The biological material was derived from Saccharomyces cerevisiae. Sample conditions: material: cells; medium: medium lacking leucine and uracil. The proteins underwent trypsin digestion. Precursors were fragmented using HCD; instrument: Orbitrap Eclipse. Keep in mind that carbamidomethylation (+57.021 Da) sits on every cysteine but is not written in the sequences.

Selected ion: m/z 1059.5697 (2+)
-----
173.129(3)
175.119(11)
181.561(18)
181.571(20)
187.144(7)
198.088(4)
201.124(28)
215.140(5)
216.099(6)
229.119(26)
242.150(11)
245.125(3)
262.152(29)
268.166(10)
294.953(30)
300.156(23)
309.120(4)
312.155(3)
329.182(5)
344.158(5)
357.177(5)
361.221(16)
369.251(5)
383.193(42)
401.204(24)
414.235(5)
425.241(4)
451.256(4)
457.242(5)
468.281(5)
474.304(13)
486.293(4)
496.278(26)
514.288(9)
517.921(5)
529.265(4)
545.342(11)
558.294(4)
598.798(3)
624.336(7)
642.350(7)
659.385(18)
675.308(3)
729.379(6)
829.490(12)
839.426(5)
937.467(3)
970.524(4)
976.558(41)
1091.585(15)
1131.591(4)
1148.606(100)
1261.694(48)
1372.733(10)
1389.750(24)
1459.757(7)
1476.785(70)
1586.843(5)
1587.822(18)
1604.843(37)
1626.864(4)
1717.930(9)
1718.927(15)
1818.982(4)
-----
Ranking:
1. DLATLQSQIGDFK[Acetyl]NALVSR | high
Matched intensity: 85%
Cleavages seen: 17 of 18
Protein: N-terminal acetyltransferase A complex subunit NAT1 (NAT1, P12945)
Neutral mass: 2117.125 Da
Order not shown by the fragments: D1-L2
Assignments:
-----
173.129(3) unknown
175.119(11) y1
181.561(18) unknown
181.571(20) unknown
187.144(7) int TL-28
198.088(4) int QS-18
201.124(28) a2
215.140(5) int TL
216.099(6) int QS
229.119(26) b2
242.150(11) int LQ
245.125(3) y2-17
262.152(29) y2
268.166(10) unknown
294.953(30) unknown
300.156(23) b3
309.120(4) unknown
312.155(3) unknown
329.182(5) int LQS
344.158(5) int QSQ
357.177(5) unknown
361.221(16) y3
369.251(5) unknown
383.193(42) b4-18
401.204(24) b4
414.235(5) int ATLQ
425.241(4) unknown
451.256(4) unknown
457.242(5) int LQSQ
468.281(5) unknown
474.304(13) y4
486.293(4) a5
496.278(26) b5-18
514.288(9) b5
517.921(5) unknown
529.265(4) unknown
545.342(11) y5
558.294(4) unknown
598.798(3) unknown
624.336(7) b6-18
642.350(7) b6
659.385(18) y6
675.308(3) unknown
729.379(6) b7
829.490(12) y7
839.426(5) b8-18
937.467(3) unknown
970.524(4) b9
976.558(41) y8
1091.585(15) y9
1131.591(4) y10-17
1148.606(100) y10
1261.694(48) y11
1372.733(10) y12-17
1389.750(24) y12
1459.757(7) b13
1476.785(70) y13
1586.843(5) y14-18
1587.822(18) y14-17
1604.843(37) y14
1626.864(4) unknown
1717.930(9) y15
1718.927(15) y15 13C
1818.982(4) y16
-----